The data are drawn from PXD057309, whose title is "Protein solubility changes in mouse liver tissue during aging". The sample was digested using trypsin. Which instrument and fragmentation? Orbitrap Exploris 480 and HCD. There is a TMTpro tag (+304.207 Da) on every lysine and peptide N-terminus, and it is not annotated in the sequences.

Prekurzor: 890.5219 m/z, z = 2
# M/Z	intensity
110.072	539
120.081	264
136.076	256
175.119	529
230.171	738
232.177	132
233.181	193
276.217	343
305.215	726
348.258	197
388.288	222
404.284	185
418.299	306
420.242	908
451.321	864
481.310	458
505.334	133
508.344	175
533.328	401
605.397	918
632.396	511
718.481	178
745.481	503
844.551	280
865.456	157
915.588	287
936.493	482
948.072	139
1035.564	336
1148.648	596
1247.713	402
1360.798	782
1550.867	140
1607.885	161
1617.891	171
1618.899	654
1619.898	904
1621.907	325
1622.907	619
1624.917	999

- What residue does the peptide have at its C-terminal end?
  Arginine, symbol R.

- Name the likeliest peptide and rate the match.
  DIVLVAYGALGTQR [99%]

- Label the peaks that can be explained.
  y1 175.119; y8 865.456; y9 936.493; y10 1035.564; y11 1148.648; y12 1247.713; y13 1360.798; b1 420.242; b2 533.328; b3 632.396; b4 745.481; b5 844.551; b6 915.588; a2 505.334; immonium Y 136.076; tag ion 305.215

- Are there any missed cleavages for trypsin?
  No site was missed.

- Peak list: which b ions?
  b1, b2, b3, b4, b5 and b6.